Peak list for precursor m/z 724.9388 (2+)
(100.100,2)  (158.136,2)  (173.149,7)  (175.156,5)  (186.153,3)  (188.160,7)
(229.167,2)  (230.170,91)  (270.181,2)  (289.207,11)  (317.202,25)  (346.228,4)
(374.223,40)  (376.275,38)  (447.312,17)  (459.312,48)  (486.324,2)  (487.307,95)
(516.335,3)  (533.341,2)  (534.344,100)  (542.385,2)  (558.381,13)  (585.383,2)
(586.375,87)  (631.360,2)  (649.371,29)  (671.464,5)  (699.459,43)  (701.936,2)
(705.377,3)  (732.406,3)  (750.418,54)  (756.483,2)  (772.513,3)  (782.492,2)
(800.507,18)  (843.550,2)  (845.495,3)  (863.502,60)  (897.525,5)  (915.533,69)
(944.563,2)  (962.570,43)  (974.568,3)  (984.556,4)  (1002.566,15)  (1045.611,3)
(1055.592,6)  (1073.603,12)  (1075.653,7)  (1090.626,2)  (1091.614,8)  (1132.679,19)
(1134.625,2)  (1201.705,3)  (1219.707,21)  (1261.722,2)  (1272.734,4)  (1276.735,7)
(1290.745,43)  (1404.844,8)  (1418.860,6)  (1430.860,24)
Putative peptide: [+229.1629]-SGIVLTDSAK[+229.1629] 99%
Mods: a TMT 6/10/11-plex tag on the N-terminus and a TMT 6/10/11-plex tag on K10
Chemical formula: C58[13C]8H115N13[15N]2O20
Calculated monoisotopic mass: 1447.8652 Da
Precursor mass error: -1.5 ppm
Intensity explained: 85%
Bonds covered: 9 of 9
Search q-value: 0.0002
Observed mass: 1447.863 Da
Order not shown by the fragments: none
Matched peaks: cleaved tag = 230.170, internal GIV = 270.181, a1 = 289.207, b1 = 317.202, a2 = 346.228, b2 = 374.223, y1 = 376.275, y2 = 447.312, a3 = 459.312, b3 = 487.307, y3-H2O = 516.335, y3 = 534.344, a4 = 558.381, b4 = 586.375, y4-H2O = 631.360, y4 = 649.371, a5 = 671.464, b5 = 699.459, y5-H2O = 732.406, y5 = 750.418, a6 = 772.513, b6-H2O = 782.492, b6 = 800.507, y6-H2O = 845.495, y6 = 863.502, b7-H2O = 897.525, b7 = 915.533, y7-H2O = 944.563, y7 = 962.570, a8 = 974.568, b8-H2O = 984.556, b8 = 1002.566, a9 = 1045.611, b9-H2O = 1055.592, b9 = 1073.603, y8 = 1075.653, y9 = 1132.679

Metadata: The sample originates from Staphylococcus aureus. Recorded for this sample: tmt mix: ticagrelor doses and temperatures (2D thermal proteome profiling). Digest: trypsin. Which instrument? Q Exactive.